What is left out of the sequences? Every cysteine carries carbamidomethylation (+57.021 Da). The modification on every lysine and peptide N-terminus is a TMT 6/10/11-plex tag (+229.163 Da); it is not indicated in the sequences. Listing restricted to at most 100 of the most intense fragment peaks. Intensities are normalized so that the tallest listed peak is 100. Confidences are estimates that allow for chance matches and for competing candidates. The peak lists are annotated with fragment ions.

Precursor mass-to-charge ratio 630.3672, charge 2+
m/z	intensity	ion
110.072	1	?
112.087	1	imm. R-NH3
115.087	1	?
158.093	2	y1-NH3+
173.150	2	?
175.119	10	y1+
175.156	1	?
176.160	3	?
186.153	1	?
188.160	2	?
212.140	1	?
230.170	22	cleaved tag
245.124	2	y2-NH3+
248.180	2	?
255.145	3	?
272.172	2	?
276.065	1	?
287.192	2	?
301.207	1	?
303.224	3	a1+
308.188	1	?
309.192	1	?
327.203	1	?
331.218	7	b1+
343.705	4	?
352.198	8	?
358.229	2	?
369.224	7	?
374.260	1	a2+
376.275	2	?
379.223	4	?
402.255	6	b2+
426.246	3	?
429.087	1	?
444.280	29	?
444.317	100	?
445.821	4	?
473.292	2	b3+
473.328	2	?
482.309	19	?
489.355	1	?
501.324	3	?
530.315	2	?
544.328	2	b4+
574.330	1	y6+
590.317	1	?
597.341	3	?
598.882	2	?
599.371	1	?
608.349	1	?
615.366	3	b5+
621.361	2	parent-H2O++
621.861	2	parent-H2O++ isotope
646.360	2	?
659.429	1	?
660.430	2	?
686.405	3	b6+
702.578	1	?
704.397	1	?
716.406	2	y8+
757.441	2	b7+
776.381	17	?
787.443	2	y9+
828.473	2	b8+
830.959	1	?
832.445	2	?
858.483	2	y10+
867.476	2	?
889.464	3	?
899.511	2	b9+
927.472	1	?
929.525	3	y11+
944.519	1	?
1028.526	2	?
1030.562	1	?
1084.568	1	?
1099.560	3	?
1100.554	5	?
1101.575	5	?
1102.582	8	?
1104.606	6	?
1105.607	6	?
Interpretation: TAAAAAAAAVSR, secure, 99%
PTMs: only the fixed ones
Formula: C50[13C]4H95N16[15N]O17
Calculated mass: 1258.7196 Da
Bond coverage: 10 of 11
Source protein: E3 ubiquitin-protein ligase ZFP91 (Zfp91, F1MAJ8)
Organism: Rattus norvegicus
Residues the ladder does not order: V10-S11

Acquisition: Sample organism: Rattus norvegicus. Cleaved with trypsin. Run on LTQ Orbitrap Elite.